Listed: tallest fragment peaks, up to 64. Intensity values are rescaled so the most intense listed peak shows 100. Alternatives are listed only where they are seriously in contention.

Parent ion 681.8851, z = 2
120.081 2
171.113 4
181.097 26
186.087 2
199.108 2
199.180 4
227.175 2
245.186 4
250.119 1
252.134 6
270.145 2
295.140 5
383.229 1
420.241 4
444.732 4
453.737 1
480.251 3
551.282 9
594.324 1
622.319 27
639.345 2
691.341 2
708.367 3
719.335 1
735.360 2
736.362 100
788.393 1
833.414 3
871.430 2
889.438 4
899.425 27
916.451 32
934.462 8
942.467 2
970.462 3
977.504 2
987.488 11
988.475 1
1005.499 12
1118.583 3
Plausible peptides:
* [TMTpro]-DMANPTALLL	very strong
Mods: a TMTpro tag on the N-terminus; Molecular formula: C54[13C]7H104N12[15N]2O18S; Theoretical neutral mass: 1361.7549 Da; Explained intensity: 81%; Neutral mass: 1361.756 Da; Peptide ends: one end was not made by the enzyme
Peak identities: 736.36 b4 | 916.45 b6-H2O | 622.32 b3 | 181.10 internal PT-H2O | 1005.50 b7 | 987.49 b7-H2O | 551.28 b2 | 934.46 b6 | 252.13 internal PTA-H2O | 245.19 y2 | 171.11 internal PT-CO | 420.24 b1 | 708.37 a4 | 833.41 b5 | 1118.58 b8 | 270.15 internal PTA | 227.18 y2-H2O | 199.11 internal PT | 977.50 a7 | 186.09 internal AN | 719.34 b4-NH3 | 594.32 a3 | 383.23 internal PTAL | 988.48 b7-NH3

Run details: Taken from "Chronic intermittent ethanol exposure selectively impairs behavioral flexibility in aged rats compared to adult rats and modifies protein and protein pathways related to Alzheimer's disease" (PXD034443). Species sampled: Rattus norvegicus. Recorded for this sample: material: hippocampus; time: aged (70 weeks old at start); tmt mix: ethanol gavage and water gavage rats; fraction: 3. Digest: trypsin. Spectrometer: Q Exactive HF.